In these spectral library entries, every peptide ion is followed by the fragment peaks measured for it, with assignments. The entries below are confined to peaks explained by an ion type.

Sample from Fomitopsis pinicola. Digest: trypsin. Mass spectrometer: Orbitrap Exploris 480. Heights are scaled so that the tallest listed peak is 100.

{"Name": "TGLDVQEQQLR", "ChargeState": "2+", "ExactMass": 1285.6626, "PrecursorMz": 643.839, "ms2": [[143.118,14,"int GL-CO"],[159.077,44,"b_2"],[171.114,14,"int GL"],[175.119,54,"y_1"],[244.167,21,"a_3"],[271.178,20,"y_2-NH3"],[272.162,18,"b_3"],[288.203,13,"y_2"],[387.189,37,"b_4"],[416.262,16,"y_3"],[544.322,22,"y_4"],[673.364,63,"y_5"],[784.400,20,"y_6-NH3"],[801.424,100,"y_6"],[900.499,52,"y_7"],[998.486,15,"y_8-NH3"],[1015.519,79,"y_8"]]}
Reliability: 0.99

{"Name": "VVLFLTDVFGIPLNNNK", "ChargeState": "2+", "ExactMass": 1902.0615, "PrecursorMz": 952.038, "ms2": [[120.081,38,"F immonium"],[129.103,16,"y_1-H2O"],[147.113,8,"y_1"],[171.149,12,"a_2"],[199.145,28,"b_2"],[261.160,21,"y_2"],[312.227,34,"b_3"],[325.186,9,"int PLN"],[360.229,14,"int VLF"],[374.246,8,"int LFL"],[375.195,10,"y_3"],[431.301,7,"a_4"],[459.298,16,"b_4"],[489.242,18,"y_4"],[572.391,7,"b_5"],[682.358,17,"y_6-NH3"],[699.381,100,"y_6"],[869.488,22,"y_8"],[1016.560,24,"y_9"],[1115.642,7,"y_10"],[1331.673,9,"y_12"],[1444.769,10,"y_13"]]}
Reliability: 0.99

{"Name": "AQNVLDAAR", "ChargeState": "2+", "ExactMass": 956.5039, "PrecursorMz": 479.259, "ms2": [[157.110,9,"y_1-H2O"],[158.092,14,"y_1-NH3"],[175.119,96,"y_1"],[183.076,40,"b_2-NH3"],[200.103,48,"b_2"],[286.152,25,"a_3"],[314.148,9,"b_3"],[317.194,35,"y_3"],[545.304,52,"y_5"],[644.376,27,"y_6"],[758.417,100,"y_7"],[869.456,16,"y_8-NH3"]]}
Reliability: 0.99

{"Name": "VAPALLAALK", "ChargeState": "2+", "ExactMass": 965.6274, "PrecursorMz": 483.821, "ms2": [[129.102,44,"y_1-H2O"],[130.087,38,"y_1-NH3"],[143.118,63,"a_2"],[147.114,42,"y_1"],[171.113,29,"b_2"],[282.181,19,"int PAL"],[331.232,16,"y_3"],[398.768,100,"y_8^2"],[402.272,16,"y_4"],[515.351,13,"y_5"],[537.337,19,"int PALLAA"],[628.437,33,"y_6"],[699.479,49,"y_7"],[796.528,23,"y_8"]]}
Reliability: 0.99